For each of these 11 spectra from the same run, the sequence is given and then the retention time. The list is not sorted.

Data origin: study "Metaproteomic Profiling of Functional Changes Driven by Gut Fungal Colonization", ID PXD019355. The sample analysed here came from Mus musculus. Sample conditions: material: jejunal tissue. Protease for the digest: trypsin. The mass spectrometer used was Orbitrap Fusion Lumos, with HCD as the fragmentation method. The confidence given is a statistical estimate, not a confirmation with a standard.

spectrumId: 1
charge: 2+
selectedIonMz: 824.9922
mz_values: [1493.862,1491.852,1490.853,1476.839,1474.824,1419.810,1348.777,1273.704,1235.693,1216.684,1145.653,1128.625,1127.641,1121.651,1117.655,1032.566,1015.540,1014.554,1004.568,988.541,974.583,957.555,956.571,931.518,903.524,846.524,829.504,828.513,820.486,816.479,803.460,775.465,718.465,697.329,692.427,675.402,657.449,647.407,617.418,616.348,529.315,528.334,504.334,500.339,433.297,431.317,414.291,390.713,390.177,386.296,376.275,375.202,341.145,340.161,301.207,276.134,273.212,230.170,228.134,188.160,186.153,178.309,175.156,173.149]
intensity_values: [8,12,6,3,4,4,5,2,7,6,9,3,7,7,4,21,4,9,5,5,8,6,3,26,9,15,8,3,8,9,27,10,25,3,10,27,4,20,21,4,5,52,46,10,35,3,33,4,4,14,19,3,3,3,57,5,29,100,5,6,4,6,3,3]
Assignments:
y1 +K(+229.16)	376.275
y2 +G	433.297
y3 +A	504.334
y4 +I	617.418
y5 +T	718.465
y6 +Q	846.524
y7 +Q	974.583
y8 +F	1121.651
y9 +N	1235.693
y10 +L	1348.777
b1 +(+229.16)-A	301.207
b2 +L	414.291
b3 +N	528.334
b4 +F	675.402
b5 +Q	803.460
b6 +Q	931.518
b7 +T	1032.566
b8 +I	1145.653
b9 +A	1216.684
b10 +G	1273.704
y6-H2O	828.513
y6-NH3	829.504
y7-H2O	956.571
y7-NH3	957.555
b7-H2O	1014.554
b7-NH3	1015.540
b8-H2O	1127.641
b8-NH3	1128.625
a1	273.212
a2	386.296
a3	500.339
a4	647.407
a5	775.465
a6	903.524
a7	1004.568
a8	1117.655
p-NH3++	816.479
LN internal	228.134
FQ internal	276.134
LNF internal	375.202
NFQ internal	390.177
cleaved tag	230.170
Proposed sequence: (+229.16)-ALNFQQTIAGK(+229.16) (prob. 99%)
Retention time: 84.8 min

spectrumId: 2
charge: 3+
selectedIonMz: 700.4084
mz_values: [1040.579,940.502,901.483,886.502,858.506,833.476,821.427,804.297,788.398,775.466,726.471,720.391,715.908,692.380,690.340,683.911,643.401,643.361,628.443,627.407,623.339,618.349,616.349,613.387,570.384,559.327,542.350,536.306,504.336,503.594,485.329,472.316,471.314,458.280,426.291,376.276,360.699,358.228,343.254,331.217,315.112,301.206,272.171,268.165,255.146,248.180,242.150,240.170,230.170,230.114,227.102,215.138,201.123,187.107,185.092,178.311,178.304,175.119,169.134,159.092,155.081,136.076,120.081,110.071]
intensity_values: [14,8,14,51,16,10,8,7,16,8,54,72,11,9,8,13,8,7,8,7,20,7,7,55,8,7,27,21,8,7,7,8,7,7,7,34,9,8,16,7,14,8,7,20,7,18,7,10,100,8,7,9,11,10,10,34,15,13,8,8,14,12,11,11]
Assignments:
y1 +K(+229.16)	376.276
y2 +C(+57.02)	536.306
y3 +S	623.339
y4 +P	720.391
y4++	360.699
y5 +L	833.476
b1 +(+229.16)-A	301.206
b2 +G	358.228
b3 +I	471.314
b4 +A	542.350
b5 +A	613.387
b6 +L	726.471
b7 +C(+57.02)	886.502
b9 +PG	1040.579
a7	858.506
GIA internal	242.150
PGL internal	268.165
C(+57.02)PG internal	315.112
cleaved tag	230.170
Proposed sequence: (+229.16)-AGIAALC(+57.02)PGLLLPSC(+57.02)K(+229.16) (prob. 99%)
Retention time: 118.3 min

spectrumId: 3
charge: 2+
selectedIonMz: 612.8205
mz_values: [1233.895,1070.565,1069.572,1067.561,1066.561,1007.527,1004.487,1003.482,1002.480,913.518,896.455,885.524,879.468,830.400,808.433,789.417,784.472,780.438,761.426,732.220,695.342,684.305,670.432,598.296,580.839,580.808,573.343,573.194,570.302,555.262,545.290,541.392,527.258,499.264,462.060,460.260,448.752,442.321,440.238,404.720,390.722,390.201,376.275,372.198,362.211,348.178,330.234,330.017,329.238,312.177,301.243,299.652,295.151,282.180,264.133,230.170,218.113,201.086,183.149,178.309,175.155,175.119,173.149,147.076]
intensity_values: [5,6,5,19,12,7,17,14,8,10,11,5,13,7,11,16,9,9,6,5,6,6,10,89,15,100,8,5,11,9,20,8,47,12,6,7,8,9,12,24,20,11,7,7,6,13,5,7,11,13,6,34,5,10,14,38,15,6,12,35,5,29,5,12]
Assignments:
y1 +Q	147.076
y2 +A	218.113
b1 +(+229.16)-C(+57.02)	390.201
b2 +H	527.258
b3 +A	598.296
b4 +P	695.342
b4++	348.178
b5 +L	808.433
b5++	404.720
b6 +A	879.468
b6++	440.238
b7 +Q	1007.527
y2-NH3	201.086
a2	499.264
a3	570.302
a5	780.438
APL internal	282.180
cleaved tag	230.170
Proposed sequence: (+229.16)-C(+57.02)HAPLAQAQ (prob. 99%)
Retention time: 25.3 min

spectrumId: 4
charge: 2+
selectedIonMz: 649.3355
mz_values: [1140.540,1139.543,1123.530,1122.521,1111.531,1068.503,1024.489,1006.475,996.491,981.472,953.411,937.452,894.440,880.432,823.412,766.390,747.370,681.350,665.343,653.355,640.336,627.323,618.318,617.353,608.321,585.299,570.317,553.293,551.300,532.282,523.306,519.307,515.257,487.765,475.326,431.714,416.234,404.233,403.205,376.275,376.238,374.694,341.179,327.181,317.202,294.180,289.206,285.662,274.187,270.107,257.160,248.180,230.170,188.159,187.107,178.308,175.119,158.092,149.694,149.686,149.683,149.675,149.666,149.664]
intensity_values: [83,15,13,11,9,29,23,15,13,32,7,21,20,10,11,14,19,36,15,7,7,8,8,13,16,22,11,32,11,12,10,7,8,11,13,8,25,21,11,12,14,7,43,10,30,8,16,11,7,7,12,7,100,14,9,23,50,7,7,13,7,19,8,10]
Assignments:
y1 +R	175.119
y2 +V	274.187
y6	532.282
y9 +GGT	747.370
y10 +F	894.440
y11 +S	981.472
b1 +(+229.16)-S	317.202
b2 +S	404.233
b3 +F	551.300
b4 +G	608.321
b5 +G	665.343
b6 +T	766.390
b7 +G	823.412
b8 +G	880.432
b9 +G	937.452
b10 +S	1024.489
y1-NH3	158.092
y2-NH3	257.160
y6-NH3	515.257
b10-H2O	1006.475
a1	289.206
a2	376.238
a3	523.306
a10	996.491
p-H2O++	640.336
cleaved tag	230.170
Proposed sequence: (+229.16)-SSFGGTGGGSVR (prob. 99%)
Retention time: 28.1 min

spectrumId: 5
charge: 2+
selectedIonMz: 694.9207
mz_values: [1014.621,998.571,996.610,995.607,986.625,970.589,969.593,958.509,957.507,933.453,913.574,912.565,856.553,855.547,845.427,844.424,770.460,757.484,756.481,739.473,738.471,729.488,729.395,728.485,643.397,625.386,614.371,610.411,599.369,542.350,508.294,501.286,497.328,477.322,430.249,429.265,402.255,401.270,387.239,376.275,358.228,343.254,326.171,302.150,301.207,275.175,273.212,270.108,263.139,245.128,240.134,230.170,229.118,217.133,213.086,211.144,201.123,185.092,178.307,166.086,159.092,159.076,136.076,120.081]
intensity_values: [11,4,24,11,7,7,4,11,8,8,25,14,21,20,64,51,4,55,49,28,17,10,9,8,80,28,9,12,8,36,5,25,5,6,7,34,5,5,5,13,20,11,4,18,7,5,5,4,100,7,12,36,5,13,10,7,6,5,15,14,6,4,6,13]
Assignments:
y1 +F	166.086
y2 +P	263.139
b1 +(+229.16)-Q	358.228
b2 +A	429.265
b3 +L	542.350
b4 +T	643.397
b5 +I	756.481
b6 +V	855.547
b7 +G	912.565
y2-H2O	245.128
b4-H2O	625.386
b5-H2O	738.471
b8-H2O	995.607
a2	401.270
a5	728.485
GT internal	159.076
LP internal	211.144
immonium F	120.081
cleaved tag	230.170
b6 13C	856.553
Proposed sequence: (+229.16)-QALTIVGTLPF (prob. 99%)
Retention time: 129.2 min

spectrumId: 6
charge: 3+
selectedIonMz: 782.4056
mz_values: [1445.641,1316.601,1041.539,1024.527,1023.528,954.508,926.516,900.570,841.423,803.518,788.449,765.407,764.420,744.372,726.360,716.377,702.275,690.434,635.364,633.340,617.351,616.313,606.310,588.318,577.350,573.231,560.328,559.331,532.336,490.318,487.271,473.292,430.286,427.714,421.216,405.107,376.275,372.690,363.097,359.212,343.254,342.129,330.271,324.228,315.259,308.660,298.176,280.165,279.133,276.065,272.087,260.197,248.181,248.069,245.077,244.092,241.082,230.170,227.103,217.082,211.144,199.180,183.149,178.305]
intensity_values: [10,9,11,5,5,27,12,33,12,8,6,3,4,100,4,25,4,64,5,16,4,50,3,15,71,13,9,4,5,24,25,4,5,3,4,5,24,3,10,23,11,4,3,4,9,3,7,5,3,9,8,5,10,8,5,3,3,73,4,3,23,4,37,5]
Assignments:
y1 +K(+229.16)	376.275
y2 +N	490.318
y3 +S	577.350
y4 +L	690.434
y5 +I	803.518
y6 +P	900.570
b1 +(+229.16)-E	359.212
b2 +Q	487.271
b3 +E	616.313
b4 +Q	744.372
b5 +P	841.423
b6 +L	954.508
b7 +S	1041.539
b9 +C(+57.02)D	1316.601
b10 +E	1445.641
y2-NH3	473.292
y3-NH3	560.328
b4-H2O	726.360
b7-H2O	1023.528
a3	588.318
a4	716.377
a6	926.516
PL-CO internal	183.149
PL internal	211.144
DE-CO internal	217.082
EP internal	227.103
DE internal	245.077
SC(+57.02) internal	248.069
C(+57.02)D internal	276.065
PLS-H2O internal	280.165
PLS internal	298.176
PIL internal	324.228
DEP internal	342.129
SC(+57.02)D internal	363.097
C(+57.02)DE internal	405.107
PLSC(+57.02)D internal	573.231
PLSC(+57.02)DE internal	702.275
cleaved tag	230.170
b7-H2O 13C	1024.527
Proposed sequence: (+229.16)-EQEQPLSC(+57.02)DEPILSNK(+229.16) (prob. 99%)
Retention time: 78.2 min

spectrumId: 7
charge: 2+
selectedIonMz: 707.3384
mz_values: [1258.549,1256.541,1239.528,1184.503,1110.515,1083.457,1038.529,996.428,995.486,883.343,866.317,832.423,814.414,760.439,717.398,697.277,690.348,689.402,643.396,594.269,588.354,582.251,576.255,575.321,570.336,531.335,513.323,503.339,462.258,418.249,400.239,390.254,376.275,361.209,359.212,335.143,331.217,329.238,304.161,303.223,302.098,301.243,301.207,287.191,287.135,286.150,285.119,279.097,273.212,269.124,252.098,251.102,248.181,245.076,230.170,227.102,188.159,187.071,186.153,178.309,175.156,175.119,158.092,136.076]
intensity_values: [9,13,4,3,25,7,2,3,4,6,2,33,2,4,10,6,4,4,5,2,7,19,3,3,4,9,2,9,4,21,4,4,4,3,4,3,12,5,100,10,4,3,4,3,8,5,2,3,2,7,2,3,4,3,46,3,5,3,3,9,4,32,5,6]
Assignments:
y1 +R	175.119
y2 +E	304.161
y4 +YD	582.251
y5 +D	697.277
y7 +GE	883.343
y8 +I	996.428
y9 +S	1083.457
b1 +(+229.16)-T	331.217
b2 +S	418.249
b3 +I	531.335
b4 +G	588.354
b5 +E	717.398
b6 +D	832.423
b7 +Y	995.486
b8 +D	1110.515
y1-NH3	158.092
y2-H2O	286.150
y2-NH3	287.135
y7-NH3	866.317
b2-H2O	400.239
b3-H2O	513.323
b6-H2O	814.414
a1	303.223
a2	390.254
a3	503.339
a5	689.402
GE internal	187.071
ED internal	245.076
DY-CO internal	251.102
DY internal	279.097
GED internal	302.098
immonium Y	136.076
cleaved tag	230.170
Proposed sequence: (+229.16)-TSIGEDYDER (prob. 99%)
Retention time: 40.3 min

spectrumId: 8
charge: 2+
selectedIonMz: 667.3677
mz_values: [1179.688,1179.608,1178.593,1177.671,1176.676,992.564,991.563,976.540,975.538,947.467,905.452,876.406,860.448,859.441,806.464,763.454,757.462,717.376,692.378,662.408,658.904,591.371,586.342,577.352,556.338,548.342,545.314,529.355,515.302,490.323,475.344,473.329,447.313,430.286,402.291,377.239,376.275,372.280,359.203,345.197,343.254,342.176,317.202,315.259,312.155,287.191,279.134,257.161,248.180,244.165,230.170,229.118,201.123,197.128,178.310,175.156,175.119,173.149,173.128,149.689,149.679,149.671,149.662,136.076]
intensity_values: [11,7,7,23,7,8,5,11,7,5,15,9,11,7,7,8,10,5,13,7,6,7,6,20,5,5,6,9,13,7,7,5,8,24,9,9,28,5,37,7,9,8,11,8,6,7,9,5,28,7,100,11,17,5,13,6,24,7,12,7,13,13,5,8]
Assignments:
y1 +R	175.119
y3 +PS	359.203
b1 +(+229.16)-F	377.239
b2 +L	490.323
b3 +T	591.371
b4 +A	662.408
b5 +T	763.454
b7 +PD	975.538
y3-NH3	342.176
cleaved tag	230.170
Proposed sequence: (+229.16)-FLTATPDPSR (prob. 99%)
Retention time: 69.7 min

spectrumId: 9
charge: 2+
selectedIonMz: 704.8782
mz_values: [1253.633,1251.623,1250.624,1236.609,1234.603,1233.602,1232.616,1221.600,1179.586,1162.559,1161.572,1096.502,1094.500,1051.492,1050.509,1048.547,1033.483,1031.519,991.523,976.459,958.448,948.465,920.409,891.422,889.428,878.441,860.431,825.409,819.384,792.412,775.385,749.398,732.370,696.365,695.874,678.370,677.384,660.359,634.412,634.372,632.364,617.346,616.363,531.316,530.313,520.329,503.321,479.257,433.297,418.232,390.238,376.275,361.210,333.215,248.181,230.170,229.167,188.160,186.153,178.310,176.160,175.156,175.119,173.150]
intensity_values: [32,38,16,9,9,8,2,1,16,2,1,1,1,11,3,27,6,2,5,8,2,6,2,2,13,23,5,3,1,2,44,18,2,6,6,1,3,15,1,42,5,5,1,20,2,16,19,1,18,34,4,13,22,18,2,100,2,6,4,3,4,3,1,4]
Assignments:
y1 +K(+229.16)	376.275
y2 +G	433.297
y3 +S	520.329
y4 +N	634.372
y5 +D	749.398
y6 +E	878.441
y7 +I	991.523
y8 +G	1048.547
b1 +(+229.16)-M	361.210
b2 +G	418.232
b3 +I	531.316
b4 +E	660.359
b5 +D	775.385
b6 +N	889.428
b7 +S	976.459
b8 +G	1033.483
y4-H2O	616.363
y4-NH3	617.346
y5-NH3	732.370
y6-H2O	860.431
y8-NH3	1031.519
b7-H2O	958.448
a1	333.215
a2	390.238
a3	503.321
a4	632.364
a7	948.465
p-H2O++	695.874
p-NH3++	696.365
cleaved tag	230.170
Proposed sequence: (+229.16)-MGIEDNSGK(+229.16) (prob. 99%)
Retention time: 49.3 min

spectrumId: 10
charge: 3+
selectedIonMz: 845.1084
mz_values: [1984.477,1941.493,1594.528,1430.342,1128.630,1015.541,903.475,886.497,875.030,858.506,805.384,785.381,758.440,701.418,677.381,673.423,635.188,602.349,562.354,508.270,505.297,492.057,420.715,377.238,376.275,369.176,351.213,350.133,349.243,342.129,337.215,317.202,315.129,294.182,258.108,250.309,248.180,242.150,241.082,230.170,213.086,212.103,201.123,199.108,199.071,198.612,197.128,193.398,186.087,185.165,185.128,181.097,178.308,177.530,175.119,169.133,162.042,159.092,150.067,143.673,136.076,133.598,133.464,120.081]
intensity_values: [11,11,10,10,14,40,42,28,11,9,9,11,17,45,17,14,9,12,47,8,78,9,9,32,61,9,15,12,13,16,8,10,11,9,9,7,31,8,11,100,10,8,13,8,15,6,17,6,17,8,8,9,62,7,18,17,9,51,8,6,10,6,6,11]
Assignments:
y1 +K(+229.16)	376.275
y2 +W	562.354
y3 +D	677.381
y5 +PE	903.475
b1 +(+229.16)-F	377.238
b2 +Q	505.297
b3 +P	602.349
b4 +V	701.418
b5 +G	758.440
b6 +Q	886.497
b7 +E	1015.541
b8 +L	1128.630
a1	349.243
a4	673.423
a6	858.506
PV-CO internal	169.133
TP-H2O internal	181.097
GQ internal	186.087
PV internal	197.128
TP internal	199.108
LQ internal	242.150
QE internal	258.108
GQE internal	315.129
PED internal	342.129
immonium F	120.081
immonium W	159.092
cleaved tag	230.170
Proposed sequence: (+229.16)-FQPVGQELQSWTPEDWK(+229.16) (prob. 99%)
Retention time: 118.9 min

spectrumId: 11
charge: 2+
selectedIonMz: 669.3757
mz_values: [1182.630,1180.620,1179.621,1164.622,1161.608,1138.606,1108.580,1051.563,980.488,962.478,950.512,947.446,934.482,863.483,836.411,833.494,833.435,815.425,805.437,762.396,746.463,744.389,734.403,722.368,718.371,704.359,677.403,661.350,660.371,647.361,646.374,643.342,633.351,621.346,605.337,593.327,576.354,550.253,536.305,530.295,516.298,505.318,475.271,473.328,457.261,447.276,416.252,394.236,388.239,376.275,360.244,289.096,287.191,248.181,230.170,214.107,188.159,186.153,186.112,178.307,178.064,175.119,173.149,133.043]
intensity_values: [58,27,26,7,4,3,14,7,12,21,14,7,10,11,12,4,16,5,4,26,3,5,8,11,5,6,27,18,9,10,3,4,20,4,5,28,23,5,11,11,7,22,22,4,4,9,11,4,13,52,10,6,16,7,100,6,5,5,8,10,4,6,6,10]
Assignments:
y1 +K(+229.16)	376.275
y2 +E	505.318
y3 +A	576.354
y4 +T	677.403
y5 +W	863.483
y6 +S	950.512
y7 +T	1051.563
b1 +(+229.16)-G	287.191
b2 +T	388.239
b3 +S	475.271
b4 +W	661.350
b5 +T	762.396
b6 +A	833.435
b7 +E	962.478
b3-H2O	457.261
b4-H2O	643.342
b5-H2O	744.389
b6-H2O	815.425
a2	360.244
a3	447.276
a4	633.351
a5	734.403
a6	805.437
a7	934.482
p-H2O++	660.371
cleaved tag	230.170
Proposed sequence: (+229.16)-GTSWTAEK(+229.16) (prob. 99%)
Retention time: 49.6 min